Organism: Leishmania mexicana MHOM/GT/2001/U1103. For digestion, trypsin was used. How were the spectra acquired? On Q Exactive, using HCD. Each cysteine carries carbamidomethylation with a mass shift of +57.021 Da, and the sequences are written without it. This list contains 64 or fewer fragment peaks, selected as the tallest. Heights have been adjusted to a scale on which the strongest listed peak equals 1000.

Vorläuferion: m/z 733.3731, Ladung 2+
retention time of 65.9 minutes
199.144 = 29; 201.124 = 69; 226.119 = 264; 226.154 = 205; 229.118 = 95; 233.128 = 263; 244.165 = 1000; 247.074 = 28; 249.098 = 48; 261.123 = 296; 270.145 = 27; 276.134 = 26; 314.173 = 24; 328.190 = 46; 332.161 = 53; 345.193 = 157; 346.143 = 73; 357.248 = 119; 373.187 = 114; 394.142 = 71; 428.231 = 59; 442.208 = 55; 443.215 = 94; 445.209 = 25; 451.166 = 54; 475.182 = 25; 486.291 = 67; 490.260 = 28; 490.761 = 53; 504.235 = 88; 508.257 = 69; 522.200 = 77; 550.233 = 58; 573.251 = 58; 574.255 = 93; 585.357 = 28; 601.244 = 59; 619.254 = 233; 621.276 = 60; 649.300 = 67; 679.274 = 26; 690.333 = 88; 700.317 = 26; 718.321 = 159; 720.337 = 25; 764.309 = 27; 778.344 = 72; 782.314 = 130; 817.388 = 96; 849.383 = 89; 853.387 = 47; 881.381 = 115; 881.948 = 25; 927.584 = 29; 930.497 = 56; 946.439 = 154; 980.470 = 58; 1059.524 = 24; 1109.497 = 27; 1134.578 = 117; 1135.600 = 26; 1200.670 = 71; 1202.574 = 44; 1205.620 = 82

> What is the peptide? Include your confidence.
YPAGFMDVVEIPK
Estimated probability: 99%

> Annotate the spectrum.
199.144 (VV internal), 201.124 (VE-CO internal), 226.119 (PAG internal), 226.154 (y2-H2O+), 229.118 (VE internal), 233.128 (a2+), 244.165 (y2+), 247.074 (MD internal), 261.123 (b2+), 276.134 (AGF internal), 314.173 (DVV internal), 332.161 (b3+), 346.143 (MDV internal), 357.248 (y3+), 373.187 (PAGF internal), 394.142 (FMD internal), 443.215 (DVVE internal), 445.209 (MDVV internal), 451.166 (GFMD internal), 486.291 (y4+), 585.357 (y5+), 619.254 (PAGFMD internal), 764.309 (b7-H2O+), 782.314 (b7+), 853.387 (a8+), 881.381 (b8+), 930.497 (y8+), 980.470 (b9+), 1109.497 (b10+), 1134.578 (y10+), 1205.620 (y11+)

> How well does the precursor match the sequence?
Taking 733.3734 as the calculated m/z, the error equals -0.4 ppm.